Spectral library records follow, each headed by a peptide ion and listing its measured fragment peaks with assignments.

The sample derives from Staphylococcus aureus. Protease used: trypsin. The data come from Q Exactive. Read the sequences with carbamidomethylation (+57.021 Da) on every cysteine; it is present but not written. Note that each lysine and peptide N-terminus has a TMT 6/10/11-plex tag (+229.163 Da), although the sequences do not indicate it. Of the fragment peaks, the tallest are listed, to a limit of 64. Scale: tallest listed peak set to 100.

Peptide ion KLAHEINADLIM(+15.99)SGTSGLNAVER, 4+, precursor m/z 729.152
[
110.072 : 2 Imm-H
171.076 : 1
175.119 : 7 y1
180.102 : 2
186.087 : 2 int NA
207.080 : 1 int M(+15.99)S-CO
210.087 : 1
217.064 : 1 int M(+15.99)S-H2O
228.098 : 1
230.170 : 2 whole tag
235.075 : 3 int M(+15.99)S
304.161 : 2 y2
403.230 : 2 y3
474.267 : 3 y4
483.951 : 1
571.283 : 1 y5-NH3
587.428 : 2 b1
588.310 : 6 y5
700.512 : 1 b2
701.394 : 3 y6
716.919 : 2 b9-H2O²⁺
725.423 : 4
758.415 : 11 y7
771.549 : 4 b3
781.967 : 1
845.447 : 11 y8
872.456 : 1
880.613 : 2 a4
908.608 : 7 b4
916.455 : 1
946.495 : 6 y9
985.504 : 3 y10-H2O
1003.516 : 7 y10
1009.655 : 3 a5
1037.651 : 20 b5
1054.527 : 1
1072.538 : 5 y11-H2O
1090.548 : 11 y11
1122.740 : 3 a6
1150.735 : 11 b6
1155.569 : 3 y22-NH3²⁺
1173.585 : 6 y12-CH4SO
1219.573 : 2 y12-H2O
1236.782 : 1 a7
1237.584 : 3 y12
1264.777 : 15 b7
1307.823 : 1 a8
1335.814 : 10 b8
1352.841 : 1
1433.819 : 6 b9-NH3
1450.841 : 100 b9
1535.930 : 5 a10
1563.924 : 25 b10
1631.003 : 2
1649.014 : 1 a11
1677.008 : 4 b11
2185.174 : 1
]
ID confidence: very strong, 99%

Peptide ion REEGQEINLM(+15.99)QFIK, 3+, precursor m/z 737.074
[
101.071 : 8 Imm-Q
102.055 : 6 Imm-E
110.072 : 5
120.081 : 18 Imm-F
136.076 : 4
165.069 : 3
180.102 : 4
200.139 : 3 int IN-CO
228.134 : 4 int IN
230.170 : 17 whole tag
276.101 : 3 int M(+15.99)Q
343.254 : 6
376.276 : 54 y1
463.308 : 5
471.313 : 8
489.359 : 44 y2
550.340 : 13
561.216 : 3
585.356 : 9
592.807 : 4
636.428 : 40 y3
644.357 : 7 b3
663.423 : 3
686.403 : 3
714.399 : 13
746.476 : 8 y4-H2O
746.884 : 3
747.460 : 17 y4-NH3
760.476 : 21
764.486 : 24 y4
801.441 : 5 a5
812.410 : 3 b5-NH3
814.461 : 3
829.436 : 11 b5
842.456 : 19
847.523 : 21 y5-CH4SO
875.504 : 3
911.522 : 6 y5
930.484 : 25 a6
941.452 : 9 b6-NH3
955.540 : 9
958.479 : 61 b6
960.608 : 6 y6-CH4SO
1043.568 : 12 a7
1071.564 : 23 b7
1074.651 : 5 y7-CH4SO
1088.590 : 4
1140.584 : 3
1157.611 : 14 a8
1168.581 : 9 b8-NH3
1185.606 : 100 b8
1253.662 : 5
1270.695 : 21 a9
1281.663 : 4 b9-NH3
1298.690 : 27 b9
1364.702 : 4
1381.726 : 18 b10-CH4SO
1398.754 : 5
1445.725 : 10 b10
1509.786 : 10 b11-CH4SO
1573.784 : 5 b11
1628.860 : 3
2128.180 : 8
2145.206 : 10
]
ID confidence: very strong, 99%

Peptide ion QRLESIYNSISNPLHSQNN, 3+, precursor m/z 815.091
[
110.072 : 100 Imm-H
120.081 : 5
133.061 : 8 y1
136.076 : 18 Imm-Y
173.129 : 5
183.149 : 6
202.082 : 7 int NS
207.088 : 4 int HS-H2O
216.098 : 11 int SQ
225.098 : 15 int HS
230.077 : 5 y2-NH3
230.170 : 23 whole tag
247.104 : 13 y2
248.181 : 5
348.203 : 6 int PLH
353.157 : 5 int HSQ
357.152 : 5 y3-H2O
376.276 : 17
445.168 : 4 y4-NH3
447.313 : 8
467.200 : 5 int HSQN
518.350 : 5
546.381 : 4
549.278 : 5
564.216 : 6
581.243 : 7 y5-H2O
599.254 : 19 y5
632.393 : 9
677.339 : 4 int PLHSQN
728.461 : 5 a4
739.429 : 5 b4-NH3
756.458 : 14 b4
792.363 : 8 y7-NH3
810.395 : 4
826.461 : 9 b5-NH3
843.489 : 16 b5
928.577 : 21 a6
939.547 : 7 b6-NH3
956.573 : 18 b6
1010.466 : 5 y9
1091.642 : 13 a7
1119.637 : 23 b7
1205.683 : 6 a8
1216.650 : 4 b8-NH3
1233.679 : 42 b8
1292.718 : 21 a9
1302.700 : 30 b9-H2O
1320.711 : 57 b9
1405.802 : 13 a10
1415.785 : 9 b10-H2O
1433.795 : 23 b10
1502.817 : 26 b11-H2O
1520.827 : 40 b11
1599.833 : 4
1606.873 : 12 a12
1616.859 : 31 b12-H2O
1634.870 : 91 b12
1714.899 : 4 b13-NH3
1731.923 : 16 b13
1817.013 : 8 a14
1827.982 : 7 b14-NH3
1845.006 : 16 b14
2069.101 : 5 b16
2427.205 : 5
]
ID confidence: very strong, 99%

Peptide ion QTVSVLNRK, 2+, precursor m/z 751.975
[
155.126 : 2
173.150 : 3
175.119 : 1
175.156 : 2
186.153 : 2
188.160 : 3
230.170 : 35 whole tag
247.197 : 2
330.234 : 11 a1
358.228 : 23 b1
376.276 : 19 y1
415.250 : 2
431.282 : 2 a2
441.265 : 2 b2-H2O
459.276 : 13 b2
515.351 : 2 y2-NH3
522.839 : 1 y7²⁺
530.350 : 3 a3
532.378 : 2 y2
540.333 : 2 b3-H2O
550.342 : 2
558.345 : 9 b3
560.334 : 1
627.368 : 1 b4-H2O
629.394 : 5 y3-NH3
645.376 : 8 b4
646.421 : 3 y3
726.434 : 3 b5-H2O
736.970 : 2
742.478 : 4 y4-NH3
742.969 : 14 precursor-H2O²⁺
759.503 : 5 y4
788.464 : 2
841.545 : 2 y5-NH3
857.528 : 5 b6
858.573 : 4 y5
928.579 : 7 y6-NH3
945.604 : 15 y6
971.572 : 3 b7
987.557 : 1
988.582 : 2
1027.629 : 2
1027.646 : 3 y7-NH3
1044.673 : 11 y7
1085.651 : 3
1099.682 : 1 a8
1101.694 : 1
1110.642 : 1 b8-NH3
1127.673 : 10 b8
1145.683 : 35
1145.718 : 29 y8
1256.752 : 4
1273.778 : 13
1310.764 : 1
1327.792 : 10
1344.816 : 35
1424.900 : 2
1431.892 : 2
1441.888 : 3
1458.916 : 11
1467.901 : 4
1485.916 : 100
]
ID confidence: very strong, 99%

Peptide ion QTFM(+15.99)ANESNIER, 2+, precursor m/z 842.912
[
158.092 : 1 y1-NH3
173.150 : 1
175.119 : 11 y1
230.170 : 11 whole tag
247.197 : 1
269.124 : 1
273.212 : 4
287.135 : 1 y2-NH3
304.161 : 1 y2
330.234 : 5 a1
358.228 : 10 b1
431.281 : 2 a2
459.276 : 6 b2
502.256 : 1
514.262 : 1 y4-NH3
534.255 : 1
578.350 : 15 a3
606.345 : 5 b3
618.320 : 6 y5
672.330 : 2
689.381 : 3 b4-CH4SO
747.362 : 1 y6
753.379 : 2 b4
760.418 : 3 b5-CH4SO
835.399 : 4
861.405 : 2 y7
872.412 : 1
874.461 : 3 b6-CH4SO
929.432 : 2
932.443 : 4 y8
958.421 : 1
1003.505 : 3 b7-CH4SO
1015.481 : 5 y9-CH4SO
1061.569 : 2
1090.537 : 1 b8-CH4SO
1136.532 : 3 b8-H2O
1162.548 : 5 y10-CH4SO
1204.579 : 3 b9-CH4SO
1263.596 : 9 y11-CH4SO
1317.665 : 1 b10-CH4SO
1391.656 : 3
1445.672 : 1
1446.697 : 3 b11-CH4SO
1462.693 : 6
1525.907 : 1
1549.780 : 3
1576.790 : 3
1602.807 : 5
1620.816 : 100
1666.805 : 1
]
ID confidence: very strong, 99%